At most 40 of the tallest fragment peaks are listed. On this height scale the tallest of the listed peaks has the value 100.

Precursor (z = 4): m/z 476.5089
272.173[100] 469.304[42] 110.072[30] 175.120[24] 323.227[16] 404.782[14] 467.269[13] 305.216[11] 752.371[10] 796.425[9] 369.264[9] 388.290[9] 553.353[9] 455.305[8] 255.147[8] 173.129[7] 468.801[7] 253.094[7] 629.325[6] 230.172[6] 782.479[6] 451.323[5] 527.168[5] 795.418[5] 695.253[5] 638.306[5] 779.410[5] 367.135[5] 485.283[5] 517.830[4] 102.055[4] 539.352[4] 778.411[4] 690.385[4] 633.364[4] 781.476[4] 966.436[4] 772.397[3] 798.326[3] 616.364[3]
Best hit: [TMTpro]-K[TMTpro]AEPAC[Carbamidomethyl]GGHDPR
P(correct): 99%
Modified residues: a TMTpro tag on the N-terminus, a TMTpro tag on K1 and carbamidomethylation on C6
Elemental formula: C68[13C]14H133N21[15N]4O24S
Share of listed intensity explained: 65%
Backbone bonds with an ion: 9 of 11
Source protein: 1-phosphatidylinositol 3-phosphate 5-kinase (Pikfyve, Q9Z1T6)
Taxon: Mus musculus
Measured neutral mass: 1902.006 Da
Order not shown by the fragments: H9-D10
Interpreted peaks:
  102.055 Imm-E
  110.072 Imm-H
  175.120 y1
  253.094 internal HD
  255.147 y2-NH3
  272.173 y2
  305.216 intact tag
  367.135 internal GGHD
  369.264 b1^2
  404.782 b2^2
  469.304 b3^2
  517.830 b4^2
  553.353 b5^2
  633.364 b6^2
  638.306 y6
  690.385 b8^2

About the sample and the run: In terms of species, the sample is from Mus musculus. Conditions of this sample: material: medial prefrontal cortex. The protease used was trypsin. These spectra were measured on Orbitrap Fusion Lumos.